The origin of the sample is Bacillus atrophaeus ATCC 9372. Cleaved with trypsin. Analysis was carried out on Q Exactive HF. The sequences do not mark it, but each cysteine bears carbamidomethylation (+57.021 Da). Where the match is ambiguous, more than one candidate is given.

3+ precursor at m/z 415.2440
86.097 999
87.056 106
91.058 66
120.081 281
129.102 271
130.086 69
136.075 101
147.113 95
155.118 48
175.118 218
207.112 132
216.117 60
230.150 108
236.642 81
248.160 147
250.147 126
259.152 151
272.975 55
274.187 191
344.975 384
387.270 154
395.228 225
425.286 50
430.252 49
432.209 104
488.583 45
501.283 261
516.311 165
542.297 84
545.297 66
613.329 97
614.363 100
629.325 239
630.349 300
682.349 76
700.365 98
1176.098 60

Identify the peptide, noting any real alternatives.
KMGLAINELVR
Confidence: almost certain

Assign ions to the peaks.
| m/z | ion |
|---|---|
| 86.097 | imm L/I |
| 630.349 | y5 |
| 501.283 | b5 |
| 175.118 | y1 |
| 274.187 | y2 |
| 516.311 | y4 |
| 387.270 | y3 |
| 207.112 | b4-NH3²⁺ |
| 250.147 | y4-NH3²⁺ |
| 87.056 | imm N |
| 614.363 | b6 |
| 613.329 | y5-NH3 |
| 430.252 | b4 |
Further peaks fit a co-eluting peptide: TKDSIASFFTK, 3+, precursor 415.56. Ions: y1 147.113, b2 230.150, y2 248.160, y3 395.228, b4 432.209, y4 542.297, y5 629.325, y6 700.365